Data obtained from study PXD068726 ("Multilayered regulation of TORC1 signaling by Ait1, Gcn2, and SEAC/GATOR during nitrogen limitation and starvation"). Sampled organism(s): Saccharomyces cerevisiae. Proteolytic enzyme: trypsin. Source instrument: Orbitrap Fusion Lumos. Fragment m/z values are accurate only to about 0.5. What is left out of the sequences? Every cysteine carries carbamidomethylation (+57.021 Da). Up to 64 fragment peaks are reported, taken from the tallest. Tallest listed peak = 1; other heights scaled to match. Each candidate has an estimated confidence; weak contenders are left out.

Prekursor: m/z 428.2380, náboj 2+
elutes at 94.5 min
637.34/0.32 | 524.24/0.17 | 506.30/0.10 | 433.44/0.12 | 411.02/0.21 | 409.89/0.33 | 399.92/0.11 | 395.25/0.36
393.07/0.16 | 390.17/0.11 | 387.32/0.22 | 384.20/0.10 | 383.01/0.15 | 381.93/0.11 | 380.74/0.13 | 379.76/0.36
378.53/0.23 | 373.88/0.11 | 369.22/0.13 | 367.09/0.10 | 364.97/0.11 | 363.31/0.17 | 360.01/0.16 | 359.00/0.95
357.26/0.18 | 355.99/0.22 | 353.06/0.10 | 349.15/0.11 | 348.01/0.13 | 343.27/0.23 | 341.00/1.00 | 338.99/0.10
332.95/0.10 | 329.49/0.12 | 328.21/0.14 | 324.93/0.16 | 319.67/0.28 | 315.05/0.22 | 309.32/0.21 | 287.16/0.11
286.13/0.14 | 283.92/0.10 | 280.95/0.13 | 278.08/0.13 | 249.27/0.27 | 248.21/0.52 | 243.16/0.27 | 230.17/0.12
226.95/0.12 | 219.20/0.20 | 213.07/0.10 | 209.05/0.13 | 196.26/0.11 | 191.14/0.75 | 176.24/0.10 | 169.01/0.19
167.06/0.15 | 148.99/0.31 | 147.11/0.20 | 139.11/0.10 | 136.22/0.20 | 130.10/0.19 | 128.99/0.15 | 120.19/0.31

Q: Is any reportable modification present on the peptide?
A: No reportable modification.

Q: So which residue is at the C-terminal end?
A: Lysine, i.e. K.

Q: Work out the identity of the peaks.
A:
147.11: y1+ +K
248.21: y2+ +T
395.25: y3+ +F
524.24: y4+ +E
637.34: y5+ +L
219.20: b2+ +AF
130.10: y1-NH3+
230.17: y2-H2O+
506.30: y4-H2O+
191.14: a2+
120.19: F immonium

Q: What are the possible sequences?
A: {"AFLEFTK": "99%"}

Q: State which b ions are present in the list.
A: b2.

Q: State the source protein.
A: Uncharacterized isomerase YHI9 (YHI9, P38765), residues 90 to 96.

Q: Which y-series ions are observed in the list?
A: y1, y2, y3, y4 and y5.